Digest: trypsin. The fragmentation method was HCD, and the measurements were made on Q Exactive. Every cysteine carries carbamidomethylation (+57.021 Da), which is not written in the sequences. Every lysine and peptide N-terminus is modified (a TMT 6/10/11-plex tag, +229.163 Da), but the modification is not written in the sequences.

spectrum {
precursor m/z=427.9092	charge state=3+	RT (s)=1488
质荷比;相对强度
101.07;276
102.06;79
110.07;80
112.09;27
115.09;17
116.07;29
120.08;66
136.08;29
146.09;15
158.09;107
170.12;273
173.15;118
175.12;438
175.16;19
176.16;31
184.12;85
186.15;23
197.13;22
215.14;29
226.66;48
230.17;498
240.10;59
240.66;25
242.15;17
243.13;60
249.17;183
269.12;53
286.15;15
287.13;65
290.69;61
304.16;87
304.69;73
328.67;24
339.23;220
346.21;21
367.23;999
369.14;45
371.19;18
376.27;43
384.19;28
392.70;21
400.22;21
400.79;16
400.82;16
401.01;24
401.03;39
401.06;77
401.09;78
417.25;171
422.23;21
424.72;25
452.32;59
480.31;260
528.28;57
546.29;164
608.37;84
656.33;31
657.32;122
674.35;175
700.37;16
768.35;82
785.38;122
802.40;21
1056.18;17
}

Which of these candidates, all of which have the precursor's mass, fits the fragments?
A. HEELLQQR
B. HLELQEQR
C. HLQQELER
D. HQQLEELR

It is C, HLQQELER.

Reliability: 0.99
Identified fragments: immonium Q at 101.07; immonium E at 102.06; immonium H at 110.07; immonium R-NH3 at 112.09; y1-NH3 at 158.09; y1 at 175.12; b1^2 at 184.12; internal-EL-CO at 215.14; cleaved tag at 230.17; b2^2 at 240.66; internal-LQ at 242.15; internal-EL at 243.13; y2-H2O at 286.15; y2-NH3 at 287.13; y2 at 304.16; b3^2 at 304.69; y5-H2O^2 at 328.67; a1 at 339.23; b1 at 367.23; internal-QEL at 371.19; y6-H2O^2 at 392.70; y3-NH3 at 400.22; y3 at 417.25; parent-NH3^3 at 422.23; b5-NH3^2 at 424.72; a2 at 452.32; b2 at 480.31; y4-H2O at 528.28; y4 at 546.29; b3 at 608.37; y5-H2O at 656.33; y5-NH3 at 657.32; y5 at 674.35; y6-NH3 at 785.38; y6 at 802.40